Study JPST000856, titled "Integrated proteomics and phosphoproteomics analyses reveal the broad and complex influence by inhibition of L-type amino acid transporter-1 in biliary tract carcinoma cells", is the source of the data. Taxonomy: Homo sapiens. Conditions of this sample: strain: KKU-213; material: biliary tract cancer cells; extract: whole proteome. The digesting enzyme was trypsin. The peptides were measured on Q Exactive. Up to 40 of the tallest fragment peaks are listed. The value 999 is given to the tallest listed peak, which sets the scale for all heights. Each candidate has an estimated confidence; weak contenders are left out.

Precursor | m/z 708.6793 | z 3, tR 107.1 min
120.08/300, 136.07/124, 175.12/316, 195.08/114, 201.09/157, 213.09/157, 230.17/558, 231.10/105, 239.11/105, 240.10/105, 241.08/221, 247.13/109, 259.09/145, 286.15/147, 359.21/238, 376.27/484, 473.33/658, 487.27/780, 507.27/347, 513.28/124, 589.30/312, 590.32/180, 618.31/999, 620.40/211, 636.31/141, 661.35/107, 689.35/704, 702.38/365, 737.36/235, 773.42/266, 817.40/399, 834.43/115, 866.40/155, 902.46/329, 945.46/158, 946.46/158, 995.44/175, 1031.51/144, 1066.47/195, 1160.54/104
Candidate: (tmt)-EQMAQQLAEETQ(deam)GFQR
Estimated probability: 99%
Modifications: a TMT 6/10/11-plex tag on the N-terminus and deamidation on Q12
Monoisotopic mass: 2123.0156 Da
Precursor mass error: +0.2 ppm
Matched intensity: 66%
Backbone bonds with an ion: 13 of 15
Taxon: Homo sapiens
Observed mass: 2123.016 Da
Fragment assignments:
120.08/300 F immonium, 136.07/124 ?, 175.12/316 y(1), 195.08/114 ?, 201.09/157 internal AE, 213.09/157 internal ET-18, 230.17/558 intact tag, 231.10/105 internal ET, 239.11/105 ?, 240.10/105 ?, 241.08/221 internal EE-18, 247.13/109 ?, 259.09/145 internal EE, 286.15/147 y(2)-17, 359.21/238 b(1), 376.27/484 ?, 473.33/658 ?, 487.27/780 b(2), 507.27/347 y(4), 513.28/124 ?, 589.30/312 ?, 590.32/180 a(3), 618.31/999 b(3), 620.40/211 ?, 636.31/141 y(5), 661.35/107 a(4), 689.35/704 b(4), 702.38/365 ?, 737.36/235 y(6), 773.42/266 ?, 817.40/399 b(5), 834.43/115 ?, 866.40/155 y(7), 902.46/329 ?, 945.46/158 b(6), 946.46/158 b(6) 13C, 995.44/175 y(8), 1031.51/144 ?, 1066.47/195 y(9), 1160.54/104 ?